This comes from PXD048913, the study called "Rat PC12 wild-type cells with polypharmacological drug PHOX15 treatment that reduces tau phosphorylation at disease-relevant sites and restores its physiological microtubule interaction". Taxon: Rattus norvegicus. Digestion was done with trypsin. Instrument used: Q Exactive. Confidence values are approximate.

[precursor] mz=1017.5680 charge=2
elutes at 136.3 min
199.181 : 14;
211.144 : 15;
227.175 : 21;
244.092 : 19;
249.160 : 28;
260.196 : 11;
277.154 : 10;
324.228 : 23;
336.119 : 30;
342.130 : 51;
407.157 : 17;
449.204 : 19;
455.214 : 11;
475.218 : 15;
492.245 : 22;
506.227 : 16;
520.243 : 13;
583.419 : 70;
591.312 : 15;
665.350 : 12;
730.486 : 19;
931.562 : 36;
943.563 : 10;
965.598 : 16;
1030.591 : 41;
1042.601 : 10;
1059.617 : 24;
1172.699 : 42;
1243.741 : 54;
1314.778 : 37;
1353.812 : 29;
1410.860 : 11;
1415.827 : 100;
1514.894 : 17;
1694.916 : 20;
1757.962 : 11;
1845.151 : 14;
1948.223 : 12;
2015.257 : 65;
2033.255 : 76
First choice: LYGDAVTAALQSNFPLLLK (0.99)
Mods: none; Chemical formula: C95H152N22O27; Calculated monoisotopic mass: 2033.1197 Da; Bonds covered: 12 of 18; From protein: Cytochrome P450 20A1 (Cyp20a1, Q6P7D4); Location: 126-144
Assigned peaks: 260.196 = y2; 583.419 = y5; 730.486 = y6; 931.562 = y8; 1059.617 = y9; 1172.699 = y10; 1243.741 = y11; 1314.778 = y12; 1415.827 = y13; 1514.894 = y14; 1757.962 = y17; 277.154 = b2; 449.204 = b4; 520.243 = b5; 1042.601 = y9-NH3; 249.160 = a2; 492.245 = a5; 199.181 = LL-CO internal; 211.144 = PL internal; 227.175 = LL internal; 244.092 = GDA internal; 324.228 = PLL internal; 336.119 = YGD internal; 407.157 = YGDA internal